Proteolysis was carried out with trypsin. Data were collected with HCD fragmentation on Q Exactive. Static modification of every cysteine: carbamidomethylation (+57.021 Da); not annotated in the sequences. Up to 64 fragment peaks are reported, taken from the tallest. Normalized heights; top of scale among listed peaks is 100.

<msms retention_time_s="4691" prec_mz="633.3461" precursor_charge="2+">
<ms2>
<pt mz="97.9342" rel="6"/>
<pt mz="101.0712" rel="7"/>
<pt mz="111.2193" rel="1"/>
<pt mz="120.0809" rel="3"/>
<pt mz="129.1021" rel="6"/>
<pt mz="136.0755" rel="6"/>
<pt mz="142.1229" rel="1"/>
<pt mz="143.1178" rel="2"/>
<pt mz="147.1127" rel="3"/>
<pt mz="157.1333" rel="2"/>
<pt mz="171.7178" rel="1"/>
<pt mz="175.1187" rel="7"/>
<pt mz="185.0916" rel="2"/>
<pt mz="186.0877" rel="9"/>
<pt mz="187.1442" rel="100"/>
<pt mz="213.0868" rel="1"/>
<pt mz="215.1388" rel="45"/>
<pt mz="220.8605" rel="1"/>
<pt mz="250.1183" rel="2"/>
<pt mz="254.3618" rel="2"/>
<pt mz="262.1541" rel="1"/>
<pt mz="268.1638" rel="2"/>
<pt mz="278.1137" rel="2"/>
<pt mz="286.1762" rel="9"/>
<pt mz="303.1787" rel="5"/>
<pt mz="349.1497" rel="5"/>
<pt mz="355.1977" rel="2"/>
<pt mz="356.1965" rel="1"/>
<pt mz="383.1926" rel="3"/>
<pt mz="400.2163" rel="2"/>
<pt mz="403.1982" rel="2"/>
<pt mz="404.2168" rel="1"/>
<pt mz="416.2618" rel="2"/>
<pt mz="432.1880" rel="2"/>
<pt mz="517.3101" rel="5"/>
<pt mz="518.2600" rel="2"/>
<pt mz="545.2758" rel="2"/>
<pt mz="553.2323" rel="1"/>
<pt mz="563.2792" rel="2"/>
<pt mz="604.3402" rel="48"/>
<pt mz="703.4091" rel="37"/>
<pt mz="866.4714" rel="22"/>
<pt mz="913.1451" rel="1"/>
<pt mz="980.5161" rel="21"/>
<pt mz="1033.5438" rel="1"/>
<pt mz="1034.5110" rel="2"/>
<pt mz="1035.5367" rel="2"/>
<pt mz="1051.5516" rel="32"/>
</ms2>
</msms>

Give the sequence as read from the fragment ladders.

The neutral mass is 1264.678 Da for the 2+ precursor at m/z 633.3461.

y series from the C-terminal end, starting value H2O + H+ (19.018):
y1 175.1187: +156.1009 = R
y2 303.1787: +128.0600 = Q
y3 416.2618: +113.0831 = L/I
y4 517.3101: +101.0483 = T
y5 604.3402: +87.0301 = S
y6 703.4091: +99.0689 = V
y7 866.4714: +163.0623 = Y
y8 980.5161: +114.0447 = N
y9 1051.5516: +71.0355 = A
Whole peptide (MH+) minus the last y ion: 214.13 = perhaps L/I + T (order unknown)

The b series goes from the N-terminus, and its starting value is a proton (1.007):
b2 215.1388: +214.1315 = perhaps L/I + T (order unknown)
b3 286.1762: +71.0374 = A
b4 400.2163: +114.0401 = N
b5 563.2792: +163.0629 = Y

Result: <214.1315>ANYVSTLQR, incomplete where a mass is shown. Mass does not tell L from I, so L stands for either.

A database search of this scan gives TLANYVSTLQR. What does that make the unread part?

TL weighs 214.132, for the gap of 214.1315.
Its calculated mass is 1264.678 Da, and the precursor gives 1264.678.

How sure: 99%
Identified fragments: 101.0712 immonium Q, 136.0755 immonium Y, 175.1187 y1, 186.0877 int. AN, 187.1442 a2, 215.1388 b2, 250.1183 int. NY-CO, 268.1638 b3-H2O, 278.1137 int. NY, 286.1762 b3, 303.1787 y2, 349.1497 int. ANY, 383.1926 b4-NH3, 400.2163 b4, 416.2618 y3, 517.3101 y4, 545.2758 b5-H2O, 563.2792 b5, 604.3402 y5, 703.4091 y6, 866.4714 y7, 980.5161 y8, 1033.5438 y9-H2O, 1051.5516 y9